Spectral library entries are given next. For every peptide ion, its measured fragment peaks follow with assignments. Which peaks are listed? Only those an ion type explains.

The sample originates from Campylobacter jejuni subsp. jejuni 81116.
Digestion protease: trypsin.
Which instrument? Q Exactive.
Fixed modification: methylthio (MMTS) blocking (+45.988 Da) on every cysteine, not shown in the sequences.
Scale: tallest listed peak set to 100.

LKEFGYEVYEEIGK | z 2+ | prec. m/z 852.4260
102.055:7 (immonium E)
120.081:21 (immonium F)
129.102:100 (y1-H2O)
136.076:35 (immonium Y)
187.109:7 (y2-NH3)
204.134:16 (y2)
242.186:13 (b2)
317.217:8 (y3)
371.230:9 (b3)
575.299:7 (y5)
738.367:10 (y6)
795.886:6 (y13++)
837.426:5 (y7)
966.487:7 (b8)
1186.551:9 (y10)
1333.633:12 (y11)
1462.667:11 (y12)
Match confidence: confident, 99%